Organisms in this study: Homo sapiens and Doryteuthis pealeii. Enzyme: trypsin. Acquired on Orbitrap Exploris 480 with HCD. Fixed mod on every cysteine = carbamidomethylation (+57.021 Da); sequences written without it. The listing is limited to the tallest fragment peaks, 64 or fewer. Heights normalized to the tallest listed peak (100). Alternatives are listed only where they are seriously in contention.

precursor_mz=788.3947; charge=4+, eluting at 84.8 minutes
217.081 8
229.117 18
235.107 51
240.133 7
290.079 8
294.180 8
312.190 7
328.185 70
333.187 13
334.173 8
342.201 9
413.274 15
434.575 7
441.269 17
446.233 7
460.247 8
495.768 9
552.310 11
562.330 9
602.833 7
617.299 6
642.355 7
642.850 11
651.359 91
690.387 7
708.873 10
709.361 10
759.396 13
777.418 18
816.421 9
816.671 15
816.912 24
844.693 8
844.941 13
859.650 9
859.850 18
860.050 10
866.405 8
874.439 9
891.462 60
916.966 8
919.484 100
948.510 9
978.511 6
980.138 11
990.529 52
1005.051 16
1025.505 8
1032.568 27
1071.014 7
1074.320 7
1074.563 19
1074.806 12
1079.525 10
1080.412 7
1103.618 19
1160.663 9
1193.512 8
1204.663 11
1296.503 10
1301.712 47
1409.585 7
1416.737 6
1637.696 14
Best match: LVDIICEKMSESLDTDPTLVNSQTKGTR
Certainty: confident
Mods: only the fixed ones | Molecular formula: C131H224N36O49S2 | Intensity explained: 59% | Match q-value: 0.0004
Identified fragments:
| m/z | ion |
|---|---|
| 333.187 | y3 |
| 562.330 | y5 |
| 690.387 | y6 |
| 777.418 | y7 |
| 891.462 | y8 |
| 446.233 | y8 2+ |
| 990.529 | y9 |
| 495.768 | y9 2+ |
| 1103.618 | y10 |
| 552.310 | y10 2+ |
| 1204.663 | y11 |
| 602.833 | y11 2+ |
| 1301.712 | y12 |
| 651.359 | y12 2+ |
| 434.575 | y12 3+ |
| 1416.737 | y13 |
| 708.873 | y13 2+ |
| 759.396 | y14 2+ |
| 816.912 | y15 2+ |
| 916.966 | y17 2+ |
| 866.405 | y23 3+ |
| 980.138 | y26 3+ |
| 328.185 | b3 |
| 441.269 | b4 |
| 874.439 | y8-NH3 |
| 642.355 | y12-H2O 2+ |
| 642.850 | y12-NH3 2+ |
| 413.274 | a4 |
| 217.081 | internal SE |
| 229.117 | internal DI |
| 290.079 | internal CE |
| 294.180 | internal PTL-H2O |
| 312.190 | internal PTL |
| 342.201 | internal DII |